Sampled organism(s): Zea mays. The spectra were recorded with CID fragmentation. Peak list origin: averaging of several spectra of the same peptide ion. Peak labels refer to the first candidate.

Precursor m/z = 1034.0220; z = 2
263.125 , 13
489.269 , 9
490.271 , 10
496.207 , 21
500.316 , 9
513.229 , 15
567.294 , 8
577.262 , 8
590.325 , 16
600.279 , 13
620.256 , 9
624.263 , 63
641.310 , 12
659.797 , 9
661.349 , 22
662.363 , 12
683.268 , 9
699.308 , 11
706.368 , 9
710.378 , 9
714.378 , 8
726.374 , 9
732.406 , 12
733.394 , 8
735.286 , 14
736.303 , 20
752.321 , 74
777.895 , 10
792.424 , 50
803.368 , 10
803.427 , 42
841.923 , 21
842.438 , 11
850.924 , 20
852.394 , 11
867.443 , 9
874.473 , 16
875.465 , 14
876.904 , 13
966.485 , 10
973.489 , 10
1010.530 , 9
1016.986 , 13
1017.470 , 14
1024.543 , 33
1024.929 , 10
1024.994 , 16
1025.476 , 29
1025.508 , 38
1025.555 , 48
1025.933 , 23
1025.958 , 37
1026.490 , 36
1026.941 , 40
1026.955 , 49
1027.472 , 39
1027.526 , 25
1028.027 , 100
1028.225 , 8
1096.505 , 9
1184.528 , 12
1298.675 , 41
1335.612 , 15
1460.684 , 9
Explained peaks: 489.269 = y4, 590.325 = y5 +T, 661.349 = y6 +A, 732.406 = y7 +A, 803.427 = y8 +A, 874.473 = y9 +A, 1298.675 = y13, 777.895 = y15++ +QQ, 841.923 = y16++ +Q, 513.229 = b4, 641.310 = b5 +Q, 1335.612 = b12, 714.378 = y7-H2O, 496.207 = b4-NH3, 624.263 = b5-NH3, 752.321 = b6-NH3, 1460.684 = b14-NH3, 1024.994 = prec-H2O++, 1025.508 = prec-NH3++, 662.363 = y6 iso1, 842.438 = y16++ iso1, 875.465 = y9 iso1
Possible sequences:
1) QQQQQQPQQAAAAATGVWK, probability 0.99
Modified residues: none
Share of listed intensity explained: 37%
Cleavages seen: 10 of 18